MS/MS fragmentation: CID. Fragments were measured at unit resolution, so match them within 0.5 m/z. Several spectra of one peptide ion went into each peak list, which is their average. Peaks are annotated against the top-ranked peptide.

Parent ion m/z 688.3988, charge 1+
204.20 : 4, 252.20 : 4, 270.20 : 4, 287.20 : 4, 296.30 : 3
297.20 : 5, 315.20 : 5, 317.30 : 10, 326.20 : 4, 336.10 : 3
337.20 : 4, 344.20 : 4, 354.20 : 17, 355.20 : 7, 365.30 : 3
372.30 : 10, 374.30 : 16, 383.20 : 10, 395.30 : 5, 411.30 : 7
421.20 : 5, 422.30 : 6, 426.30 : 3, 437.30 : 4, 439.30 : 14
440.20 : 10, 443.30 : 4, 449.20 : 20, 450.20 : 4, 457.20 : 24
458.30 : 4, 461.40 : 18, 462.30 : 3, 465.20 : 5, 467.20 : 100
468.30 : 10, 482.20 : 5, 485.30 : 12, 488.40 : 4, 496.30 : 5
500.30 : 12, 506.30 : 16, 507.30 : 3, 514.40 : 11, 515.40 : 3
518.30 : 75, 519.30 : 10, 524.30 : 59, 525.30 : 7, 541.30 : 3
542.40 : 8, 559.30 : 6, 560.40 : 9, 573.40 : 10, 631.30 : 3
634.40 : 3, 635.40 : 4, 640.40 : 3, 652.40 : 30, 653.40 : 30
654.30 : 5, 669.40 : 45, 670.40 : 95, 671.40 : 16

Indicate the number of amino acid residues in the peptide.
Peptide length = 8 residues.

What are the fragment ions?
y3 = 317.30 | b5-H2O = 354.20 | b5 = 372.30 | y4 = 374.30 | y5 = 461.40 | y5 isotope = 462.30 | b6-H2O = 467.20 | b6-H2O isotope = 468.30 | b6 = 485.30 | y6-H2O = 500.30 | a7 = 514.40 | y6 = 518.30 | y6 isotope = 519.30 | b7-H2O = 524.30 | b7-H2O isotope = 525.30 | precursor-H2O = 670.40

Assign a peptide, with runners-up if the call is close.
GIGSGLGK
Match confidence: very high

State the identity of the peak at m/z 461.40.
m/z 461.40, ion y5, the last 5 residues (SGLGK), charge 1+.